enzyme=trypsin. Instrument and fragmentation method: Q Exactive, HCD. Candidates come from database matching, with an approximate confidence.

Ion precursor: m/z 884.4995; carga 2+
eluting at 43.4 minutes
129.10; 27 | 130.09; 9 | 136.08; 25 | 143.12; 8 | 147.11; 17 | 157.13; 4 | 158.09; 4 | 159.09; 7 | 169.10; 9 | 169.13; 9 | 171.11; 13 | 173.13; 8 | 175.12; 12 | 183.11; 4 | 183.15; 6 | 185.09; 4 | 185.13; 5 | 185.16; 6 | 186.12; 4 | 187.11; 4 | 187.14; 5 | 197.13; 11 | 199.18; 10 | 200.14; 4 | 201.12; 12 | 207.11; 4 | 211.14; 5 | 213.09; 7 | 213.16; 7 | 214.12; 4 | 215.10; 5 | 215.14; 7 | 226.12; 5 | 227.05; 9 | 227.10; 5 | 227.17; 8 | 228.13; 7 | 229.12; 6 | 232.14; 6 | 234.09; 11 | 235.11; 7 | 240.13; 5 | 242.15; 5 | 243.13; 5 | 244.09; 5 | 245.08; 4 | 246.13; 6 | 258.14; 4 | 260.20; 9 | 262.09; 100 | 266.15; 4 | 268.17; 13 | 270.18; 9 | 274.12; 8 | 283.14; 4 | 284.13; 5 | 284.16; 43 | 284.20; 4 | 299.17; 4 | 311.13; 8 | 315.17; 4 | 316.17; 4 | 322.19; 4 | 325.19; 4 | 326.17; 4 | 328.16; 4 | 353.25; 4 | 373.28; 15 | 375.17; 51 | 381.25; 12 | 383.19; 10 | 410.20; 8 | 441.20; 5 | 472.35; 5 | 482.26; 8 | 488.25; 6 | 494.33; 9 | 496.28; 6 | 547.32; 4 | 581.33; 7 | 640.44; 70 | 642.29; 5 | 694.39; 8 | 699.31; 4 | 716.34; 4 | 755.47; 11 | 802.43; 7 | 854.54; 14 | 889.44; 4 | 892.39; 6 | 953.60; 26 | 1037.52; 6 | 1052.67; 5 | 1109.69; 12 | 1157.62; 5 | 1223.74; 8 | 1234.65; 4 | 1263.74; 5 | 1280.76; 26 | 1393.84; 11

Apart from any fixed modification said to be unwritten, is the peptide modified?
Yes, record carbamidomethylation on C2.

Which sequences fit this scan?
TC(+57.02)IIGNGVVVDPAVLLK 0.90

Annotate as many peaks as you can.
147.11 y_1 | 260.20 y_2 | 373.28 y_3 | 472.35 y_4 | 640.44 y_6 | 755.47 y_7 | 854.54 y_8 | 953.60 y_9 | 1052.67 y_10 | 1109.69 y_11 | 1223.74 y_12 | 1280.76 y_13 | 1393.84 y_14 | 262.09 b_2 | 375.17 b_3 | 488.25 b_4 | 716.34 b_7 | 129.10 y_1-H2O | 130.09 y_1-NH3 | 1263.74 y_13-NH3 | 642.29 b_6-NH3 | 699.31 b_7-NH3 | 234.09 a_2 | 143.12 internal IG-CO | 169.10 internal PA | 171.11 internal IG | 185.09 internal DP-CO | 185.16 internal VL-CO | 187.11 internal VD-CO | 199.18 internal II-CO | 213.09 internal DP | 213.16 internal VL | 215.10 internal VD | 227.17 internal II | 246.13 internal C(+57.02)I-CO | 268.17 internal PAV | 274.12 internal C(+57.02)I | 284.13 internal DPA | 284.20 internal IIG | 328.16 internal GNGV | 381.25 internal PAVL | 383.19 internal VDPA | 494.33 internal PAVLL

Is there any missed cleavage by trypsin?
No site was missed.

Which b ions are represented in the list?
b2, b3, b4 and b7.

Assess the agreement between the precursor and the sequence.
Theory gives m/z 884.5055; the error is then -6.8 ppm.

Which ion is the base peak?
mz=262.09; ion=b_2; description=the first 2 residues (TC), charge 1+